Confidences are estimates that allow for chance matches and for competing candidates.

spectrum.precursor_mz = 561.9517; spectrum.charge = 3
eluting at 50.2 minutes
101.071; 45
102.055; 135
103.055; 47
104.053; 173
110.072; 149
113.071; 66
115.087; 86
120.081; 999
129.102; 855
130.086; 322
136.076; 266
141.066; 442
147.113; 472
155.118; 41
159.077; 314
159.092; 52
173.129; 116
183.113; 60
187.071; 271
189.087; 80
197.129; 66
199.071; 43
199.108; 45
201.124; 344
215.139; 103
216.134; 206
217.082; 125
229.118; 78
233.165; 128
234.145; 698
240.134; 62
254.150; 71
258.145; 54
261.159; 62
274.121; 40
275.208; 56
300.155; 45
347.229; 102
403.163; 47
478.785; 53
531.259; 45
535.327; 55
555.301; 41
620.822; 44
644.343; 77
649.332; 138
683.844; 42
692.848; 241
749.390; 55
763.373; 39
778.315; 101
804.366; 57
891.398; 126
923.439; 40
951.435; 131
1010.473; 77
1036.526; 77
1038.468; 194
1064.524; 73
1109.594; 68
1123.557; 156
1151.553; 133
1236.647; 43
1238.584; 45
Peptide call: ADLSGMSGSRDLFISK
Confidence: 99%
Not ruled out: none in contention
Mods: none
Elemental formula: C71H118N20O25S
Calculated mass: 1682.8298 Da
Error: +2.1 ppm
Share of listed intensity explained: 63%
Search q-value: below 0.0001
Residues the ladder does not order: A1-D2, S7-F13
Fragment assignments: imm F 120.081, y1-H2O 129.102, y2 234.145, y1 147.113, int LS 201.124, y1-NH3 130.086, a2 159.077, b2 187.071, y13^2 692.848, y2-H2O 216.134, imm M 104.053, y12^2 649.332, int LF-CO 233.165, int LS-CO 173.129, y3 347.229, int DL 229.118, y10 1109.594, int LSG-H2O 240.134, int LF 261.159, int LS-H2O 183.113, y14^2 749.390, int LSG 258.145, b3 300.155, y11^2 620.822, y13-H2O^2 683.844, y10^2 555.301

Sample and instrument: Sample: Mus musculus. Experimental condition: fraction: SAX fraction pH 3. Proteolysis was carried out with trypsin. Spectra were acquired by HCD fragmentation.